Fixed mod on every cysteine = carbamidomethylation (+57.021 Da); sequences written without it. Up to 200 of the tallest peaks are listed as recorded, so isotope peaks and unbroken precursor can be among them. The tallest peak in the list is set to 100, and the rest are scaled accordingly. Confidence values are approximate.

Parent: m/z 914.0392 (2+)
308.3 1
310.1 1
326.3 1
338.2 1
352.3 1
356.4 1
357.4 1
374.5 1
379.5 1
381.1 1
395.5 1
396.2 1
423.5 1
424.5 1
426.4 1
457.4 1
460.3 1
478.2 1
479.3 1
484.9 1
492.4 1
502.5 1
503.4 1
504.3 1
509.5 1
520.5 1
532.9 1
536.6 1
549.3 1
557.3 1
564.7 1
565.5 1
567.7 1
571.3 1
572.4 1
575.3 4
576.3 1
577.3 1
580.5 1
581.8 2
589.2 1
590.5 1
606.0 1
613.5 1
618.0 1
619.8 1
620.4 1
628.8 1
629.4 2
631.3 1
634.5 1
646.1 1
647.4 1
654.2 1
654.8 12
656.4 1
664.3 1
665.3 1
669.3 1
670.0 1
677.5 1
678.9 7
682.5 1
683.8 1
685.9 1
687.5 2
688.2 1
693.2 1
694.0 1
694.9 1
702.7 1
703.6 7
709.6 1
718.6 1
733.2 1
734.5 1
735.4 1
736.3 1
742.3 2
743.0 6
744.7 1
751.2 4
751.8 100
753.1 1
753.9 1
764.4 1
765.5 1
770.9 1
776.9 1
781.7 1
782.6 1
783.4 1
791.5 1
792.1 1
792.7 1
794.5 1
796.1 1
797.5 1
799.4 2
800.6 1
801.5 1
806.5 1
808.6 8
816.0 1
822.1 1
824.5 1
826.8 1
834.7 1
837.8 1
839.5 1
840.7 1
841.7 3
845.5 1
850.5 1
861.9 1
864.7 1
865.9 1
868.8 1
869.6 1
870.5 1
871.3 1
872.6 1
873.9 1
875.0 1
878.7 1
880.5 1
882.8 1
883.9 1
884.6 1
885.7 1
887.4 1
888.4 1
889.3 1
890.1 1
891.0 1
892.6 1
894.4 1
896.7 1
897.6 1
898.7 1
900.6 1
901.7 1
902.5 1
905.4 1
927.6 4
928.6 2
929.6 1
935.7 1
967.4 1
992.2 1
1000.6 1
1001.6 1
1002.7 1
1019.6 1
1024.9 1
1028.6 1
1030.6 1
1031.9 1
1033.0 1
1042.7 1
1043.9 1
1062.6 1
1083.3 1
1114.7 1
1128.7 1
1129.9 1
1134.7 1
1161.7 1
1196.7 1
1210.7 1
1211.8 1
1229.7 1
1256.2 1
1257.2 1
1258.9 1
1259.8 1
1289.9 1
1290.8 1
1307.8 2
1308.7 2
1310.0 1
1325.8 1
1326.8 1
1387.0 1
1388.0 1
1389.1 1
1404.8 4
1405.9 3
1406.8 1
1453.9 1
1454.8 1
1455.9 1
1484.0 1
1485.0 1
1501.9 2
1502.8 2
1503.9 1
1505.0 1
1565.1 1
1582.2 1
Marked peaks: y14 2+ (751.8), y12 2+ or b13-H2O 2+ (654.8), y8 (927.6), y13 (1404.8), y13 isotope (1405.9), y14 (1501.9), y8 isotope (928.6), y14 isotope (1502.8)
Proposed sequence: VLLPPPPADKPAEKQVK
Chance of being right: 90%
Not ruled out: none
Chemical formula: C85H143N21O23
Protein: PDZ domain-containing protein 8 (Pdzd8, B9EJ80)
Residues: 614-630
Residues the ladder does not order: V1-L3, P5-D9, K10-K17

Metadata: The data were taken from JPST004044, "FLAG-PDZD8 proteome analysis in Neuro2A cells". Organism(s): Mus musculus. Sample conditions: strain: Neuro2A; material: cells; extract: FLAG immunoprecipitate. The digesting enzyme was trypsin. Measurements were performed with LTQ Orbitrap as the instrument. Low-resolution MS/MS; allow 0.5 m/z on fragment masses.